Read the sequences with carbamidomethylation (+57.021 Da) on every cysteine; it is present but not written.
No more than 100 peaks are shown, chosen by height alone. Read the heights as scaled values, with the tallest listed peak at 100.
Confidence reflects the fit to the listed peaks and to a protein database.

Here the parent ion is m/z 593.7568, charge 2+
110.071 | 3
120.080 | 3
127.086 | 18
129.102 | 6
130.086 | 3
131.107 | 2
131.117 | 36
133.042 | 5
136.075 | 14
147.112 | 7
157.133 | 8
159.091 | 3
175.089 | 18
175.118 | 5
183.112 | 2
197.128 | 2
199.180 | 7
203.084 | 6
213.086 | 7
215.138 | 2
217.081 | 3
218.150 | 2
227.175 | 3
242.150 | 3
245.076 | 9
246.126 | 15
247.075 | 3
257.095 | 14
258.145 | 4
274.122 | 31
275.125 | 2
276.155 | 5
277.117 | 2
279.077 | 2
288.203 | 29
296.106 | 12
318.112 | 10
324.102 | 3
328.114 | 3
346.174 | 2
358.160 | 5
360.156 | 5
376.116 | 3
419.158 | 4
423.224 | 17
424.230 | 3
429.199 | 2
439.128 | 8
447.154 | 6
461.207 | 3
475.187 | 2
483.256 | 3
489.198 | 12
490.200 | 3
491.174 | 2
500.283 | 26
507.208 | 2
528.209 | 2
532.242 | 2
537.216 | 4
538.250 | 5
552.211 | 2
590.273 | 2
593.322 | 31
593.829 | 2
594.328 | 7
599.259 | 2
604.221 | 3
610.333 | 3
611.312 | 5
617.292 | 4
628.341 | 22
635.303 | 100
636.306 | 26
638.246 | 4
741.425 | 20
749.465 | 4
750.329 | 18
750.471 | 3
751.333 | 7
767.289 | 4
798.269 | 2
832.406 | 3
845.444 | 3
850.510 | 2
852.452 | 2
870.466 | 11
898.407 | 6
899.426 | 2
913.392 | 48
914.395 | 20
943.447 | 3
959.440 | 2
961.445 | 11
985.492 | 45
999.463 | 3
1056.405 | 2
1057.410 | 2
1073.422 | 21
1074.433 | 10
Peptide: LCYDPDFEK, probability 99%
PTMs: only the fixed ones; Monoisotopic mass: 1185.5012 Da; Precursor error: -1.8 ppm; Backbone bonds with an ion: 8 of 8; Precursor neutral mass: 1185.499 Da; Order not fixed by the main ion series: none
Peaks accounted for:
m/z 635.303: y5
m/z 913.392: y7
m/z 274.122: b2
m/z 636.306: y5 M+1
m/z 1073.422: y8
m/z 914.395: y7 M+1
m/z 750.329: y6
m/z 423.224: y3
m/z 246.126: a2
m/z 136.075: imm Y
m/z 489.198: internal PDFE
m/z 1074.433: y8 M+1
m/z 439.128: internal CYD
m/z 147.112: y1
m/z 751.333: y6 M+1
m/z 129.102: y1-H2O
m/z 276.155: y2
m/z 360.156: internal PDF
m/z 538.250: y4
m/z 133.042: imm C(cam)
m/z 617.292: y5-H2O
m/z 258.145: y2-H2O
m/z 537.216: y8²⁺
m/z 130.086: y1-NH3
m/z 424.230: y3 M+1
m/z 120.080: imm F
m/z 328.114: internal DPD
m/z 490.200: internal PDFE M+1
m/z 1056.405: y8-NH3
m/z 275.125: b2 M+1
m/z 528.209: y8-H2O²⁺
m/z 1057.410: y8-NH3 M+1
m/z 552.211: b4
m/z 491.174: internal YDPD

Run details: The sample analysed here came from Homo sapiens. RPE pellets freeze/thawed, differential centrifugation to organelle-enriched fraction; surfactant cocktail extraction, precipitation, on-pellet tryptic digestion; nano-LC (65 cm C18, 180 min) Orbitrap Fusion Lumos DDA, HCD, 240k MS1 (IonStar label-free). Proteolysis was carried out with trypsin. The data come from Orbitrap Fusion Lumos.